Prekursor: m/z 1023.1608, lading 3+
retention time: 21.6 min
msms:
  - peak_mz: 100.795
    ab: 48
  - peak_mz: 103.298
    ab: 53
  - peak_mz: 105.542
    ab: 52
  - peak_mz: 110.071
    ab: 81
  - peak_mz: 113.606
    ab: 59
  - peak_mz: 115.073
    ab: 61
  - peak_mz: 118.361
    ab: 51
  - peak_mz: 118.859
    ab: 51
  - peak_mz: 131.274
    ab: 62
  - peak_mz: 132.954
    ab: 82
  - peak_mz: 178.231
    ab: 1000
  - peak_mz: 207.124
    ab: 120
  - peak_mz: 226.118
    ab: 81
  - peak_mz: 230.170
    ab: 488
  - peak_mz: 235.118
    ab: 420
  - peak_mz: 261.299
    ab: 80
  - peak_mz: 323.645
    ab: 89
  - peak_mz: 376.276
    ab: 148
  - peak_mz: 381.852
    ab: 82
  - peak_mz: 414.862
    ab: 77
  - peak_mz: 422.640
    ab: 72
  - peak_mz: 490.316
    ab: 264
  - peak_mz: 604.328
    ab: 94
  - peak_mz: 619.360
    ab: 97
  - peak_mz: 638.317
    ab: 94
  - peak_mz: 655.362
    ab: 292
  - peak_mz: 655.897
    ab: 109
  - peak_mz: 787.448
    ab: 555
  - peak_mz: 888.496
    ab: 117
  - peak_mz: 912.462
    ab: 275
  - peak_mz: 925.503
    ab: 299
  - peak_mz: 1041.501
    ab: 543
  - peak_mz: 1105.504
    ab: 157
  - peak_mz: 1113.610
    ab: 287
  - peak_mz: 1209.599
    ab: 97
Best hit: (tmt)-M(ox)QVDQEEPHTEEQQPQTPAENK(tmt)
Confidence: 90%
Alternatives: none found
Elemental formula: C122[13C]8H205N33[15N]2O48S
Monoisotopic mass: 3066.4606 Da
Bond coverage: 8 of 21
Source protein: Heat shock 70 kDa protein 4 (Hspa4, O88600)
Residues: 522-543
Taxon: Rattus norvegicus
Order not shown by the fragments: M1-V3, D4-E7, P8-Q14, P15-Q16, P18-A19
Explained peaks: 110.071: H immonium | 230.170: intact tag | 376.276: y1 | 490.316: y2 | 604.328: b3 | 619.360: y3 | 655.362: b4-CH4SO | 787.448: y5 | 888.496: y6 | 912.462: b6-CH4SO | 1041.501: b7-CH4SO | 1105.504: b7 | 1113.610: y8

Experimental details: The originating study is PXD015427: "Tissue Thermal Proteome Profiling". Origin (species): Rattus norvegicus. Proteolytic enzyme: trypsin. The measurements used Q Exactive as the mass spectrometer and HCD for fragmentation.